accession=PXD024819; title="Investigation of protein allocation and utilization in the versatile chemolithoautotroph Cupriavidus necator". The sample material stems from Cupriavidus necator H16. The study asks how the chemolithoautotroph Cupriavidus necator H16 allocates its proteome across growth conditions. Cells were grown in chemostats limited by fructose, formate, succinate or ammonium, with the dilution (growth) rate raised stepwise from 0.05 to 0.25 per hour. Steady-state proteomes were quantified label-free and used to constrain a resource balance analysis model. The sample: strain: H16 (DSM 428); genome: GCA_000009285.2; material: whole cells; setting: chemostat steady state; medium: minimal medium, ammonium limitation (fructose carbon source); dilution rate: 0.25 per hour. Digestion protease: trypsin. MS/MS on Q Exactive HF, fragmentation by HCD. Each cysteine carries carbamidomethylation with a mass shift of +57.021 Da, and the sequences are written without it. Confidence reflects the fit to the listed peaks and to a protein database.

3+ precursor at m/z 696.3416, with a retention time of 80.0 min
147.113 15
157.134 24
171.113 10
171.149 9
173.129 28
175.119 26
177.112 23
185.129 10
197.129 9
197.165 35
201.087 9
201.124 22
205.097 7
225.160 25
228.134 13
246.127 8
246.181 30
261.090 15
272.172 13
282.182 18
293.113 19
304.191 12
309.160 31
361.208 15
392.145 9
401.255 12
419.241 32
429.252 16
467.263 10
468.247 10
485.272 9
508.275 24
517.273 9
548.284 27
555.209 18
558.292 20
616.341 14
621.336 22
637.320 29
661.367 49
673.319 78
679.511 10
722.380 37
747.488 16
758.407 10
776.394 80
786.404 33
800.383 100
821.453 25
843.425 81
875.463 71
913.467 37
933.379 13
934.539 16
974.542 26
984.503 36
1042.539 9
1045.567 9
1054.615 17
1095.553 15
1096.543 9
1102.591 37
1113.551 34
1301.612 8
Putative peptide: [+26.0157]-VVGFEDLGMEAIYEFDVK
ID confidence: 90%
Mods: an acetaldehyde adduct on the N-terminus
Theoretical neutral mass: 2085.9969 Da
Intensity explained: 51%
Protein: Fumarate hydratase class I (fumA, Q0K8Q6)
Organism: Cupriavidus necator
Measured neutral mass: 2086.003 Da
Residues the ladder does not order: V1-V2
Explained peaks:
y(1) 147.113
internal-AI-CO 157.134
internal-LG 171.113
internal-AI 185.129
a(2) 197.165
internal-EA 201.087
internal-GF 205.097
b(2) 225.160
y(4)-NH3++ 246.127
y(2) 246.181
internal-ME 261.090
b(3) 282.182
internal-YE 293.113
y(3) 361.208
internal-FED 392.145
a(4) 401.255
b(4) 429.252
y(4) 508.275
internal-YEFD 555.209
b(5) 558.292
y(5) 637.320
b(6) 673.319
a(7) 758.407
b(7) 786.404
y(6) 800.383
b(8) 843.425
y(7) 913.467
y(8) 984.503
y(9) 1113.551
y(11) 1301.612